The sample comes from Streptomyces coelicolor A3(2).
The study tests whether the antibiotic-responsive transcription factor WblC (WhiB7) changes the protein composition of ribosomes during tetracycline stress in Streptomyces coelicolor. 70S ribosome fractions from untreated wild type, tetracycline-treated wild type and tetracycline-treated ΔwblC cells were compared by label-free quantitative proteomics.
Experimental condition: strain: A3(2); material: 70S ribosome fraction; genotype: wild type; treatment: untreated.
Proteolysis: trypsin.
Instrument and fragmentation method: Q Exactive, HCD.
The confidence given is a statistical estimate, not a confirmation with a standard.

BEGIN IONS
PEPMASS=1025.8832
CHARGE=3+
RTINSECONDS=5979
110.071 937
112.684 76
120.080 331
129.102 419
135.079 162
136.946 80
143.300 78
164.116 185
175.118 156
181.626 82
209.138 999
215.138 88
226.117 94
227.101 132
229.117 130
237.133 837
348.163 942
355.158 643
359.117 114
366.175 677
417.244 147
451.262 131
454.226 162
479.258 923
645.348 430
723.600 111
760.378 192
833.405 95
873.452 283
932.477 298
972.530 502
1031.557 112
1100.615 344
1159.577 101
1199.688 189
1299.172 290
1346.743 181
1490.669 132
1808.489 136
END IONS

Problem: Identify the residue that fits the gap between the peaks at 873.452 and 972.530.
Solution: Here the gap is 99.078, a match for valine (V) with its residue mass of 99.068.

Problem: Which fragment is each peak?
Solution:
y1	175.118
y3	417.244
y5	645.348
y6	760.378
y7	873.452
y8	972.530
y9	1100.615
y10	1199.688
y11	1346.743
y22++	1299.172
b2	237.133
b3	366.175
b4	479.258
b7	833.405
b8	932.477
b9	1031.557
b3-H2O	348.163
a2	209.138
a4	451.262
internal PE	227.101
internal VE	229.117
internal PEQ	355.158
internal NDE	359.117
internal PEQV	454.226
Imm-H	110.071
Imm-F	120.080

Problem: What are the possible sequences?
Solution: HVEIPEQVVQVNDEIFVKVIDIDLER [99%]

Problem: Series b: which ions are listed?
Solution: b2, b3, b4, b7, b8 and b9.

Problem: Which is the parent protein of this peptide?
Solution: Small ribosomal subunit protein bS1 (rpsA, Q9S2K5), residues 333 to 358.

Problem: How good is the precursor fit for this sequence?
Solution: The theoretical value, m/z 1025.8835, yields a relative error of -0.3 ppm.